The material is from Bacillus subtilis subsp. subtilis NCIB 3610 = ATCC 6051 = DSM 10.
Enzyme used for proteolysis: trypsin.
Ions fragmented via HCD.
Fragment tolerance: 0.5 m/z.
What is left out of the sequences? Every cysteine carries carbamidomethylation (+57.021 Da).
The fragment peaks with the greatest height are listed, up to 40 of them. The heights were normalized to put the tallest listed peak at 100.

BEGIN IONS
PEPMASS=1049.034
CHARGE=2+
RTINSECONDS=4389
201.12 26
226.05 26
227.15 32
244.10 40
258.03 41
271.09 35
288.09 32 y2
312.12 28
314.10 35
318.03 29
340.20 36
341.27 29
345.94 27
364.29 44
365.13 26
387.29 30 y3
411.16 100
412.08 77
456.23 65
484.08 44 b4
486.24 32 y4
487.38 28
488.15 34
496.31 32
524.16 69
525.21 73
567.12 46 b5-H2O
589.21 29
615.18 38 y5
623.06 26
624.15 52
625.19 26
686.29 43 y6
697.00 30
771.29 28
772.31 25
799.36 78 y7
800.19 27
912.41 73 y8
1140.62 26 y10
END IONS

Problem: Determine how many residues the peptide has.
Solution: Peptide length = 18 residues.

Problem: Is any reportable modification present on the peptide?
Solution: Yes. Modification entry: cyclisation to pyroglutamate on the N-terminus.

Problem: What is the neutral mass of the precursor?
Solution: 2096.053 Da. Working: subtract the proton mass 1.00728 from the m/z, then multiply by 2.

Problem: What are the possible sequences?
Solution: (pyro)-QDAWTQDEDLLLAEVVLR [very strong]

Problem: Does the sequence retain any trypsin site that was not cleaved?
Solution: No.

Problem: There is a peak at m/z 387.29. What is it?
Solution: m/z 387.29 is due to y3, that is, the last 3 residues (VLR), charge 1+.